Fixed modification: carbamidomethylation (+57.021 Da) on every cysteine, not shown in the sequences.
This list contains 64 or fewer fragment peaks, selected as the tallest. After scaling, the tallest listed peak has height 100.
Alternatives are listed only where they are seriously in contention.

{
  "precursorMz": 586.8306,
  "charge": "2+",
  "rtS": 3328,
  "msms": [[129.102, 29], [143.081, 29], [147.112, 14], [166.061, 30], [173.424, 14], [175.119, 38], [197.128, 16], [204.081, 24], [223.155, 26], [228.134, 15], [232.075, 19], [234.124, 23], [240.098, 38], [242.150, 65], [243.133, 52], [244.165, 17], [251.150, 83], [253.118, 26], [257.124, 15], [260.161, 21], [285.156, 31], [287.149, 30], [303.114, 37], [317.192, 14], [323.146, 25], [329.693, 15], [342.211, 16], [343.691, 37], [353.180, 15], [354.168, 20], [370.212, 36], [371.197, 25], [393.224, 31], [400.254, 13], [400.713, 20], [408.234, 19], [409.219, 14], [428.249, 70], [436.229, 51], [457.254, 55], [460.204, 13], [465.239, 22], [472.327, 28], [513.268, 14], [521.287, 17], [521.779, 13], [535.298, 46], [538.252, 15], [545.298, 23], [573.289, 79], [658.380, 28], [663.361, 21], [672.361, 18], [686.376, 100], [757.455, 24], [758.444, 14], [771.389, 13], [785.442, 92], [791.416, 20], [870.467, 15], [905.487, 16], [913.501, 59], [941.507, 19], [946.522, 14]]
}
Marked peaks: 260.161: y2 +QL, 251.150: b2 +LH, 436.229: b4 +GQ, 573.289: b5 +H, 287.149: b5^2, 686.376: b6 +L, 343.691: b6^2, 785.442: b7 +V, 393.224: b7^2, 913.501: b8 +Q, 457.254: b8^2, 521.287: b9^2 +Q, 242.150: y2-18, 243.133: y2-17, 370.212: y3-18, 371.197: y3-17, 905.487: y8-17, 521.779: y9-17^2, 223.155: a2, 408.234: a4, 545.298: a5, 658.380: a6, 228.134: internal-VQ, 257.124: internal-QQ, 323.146: internal-HGQ, 460.204: internal-HGQH
Best hit: LHGQHLVQQL [secure, 99%]
Precursor mass error: +0.4 ppm; Intensity explained: 54%; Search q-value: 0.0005; Neutral mass: 1171.647 Da; Cleavage: one end was not made by the enzyme; Order not fixed by the main ion series: L1-H2, G3-Q4

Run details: Species: Homo sapiens. enzyme=trypsin. MS2 spectra: HCD, acquired on Orbitrap Fusion.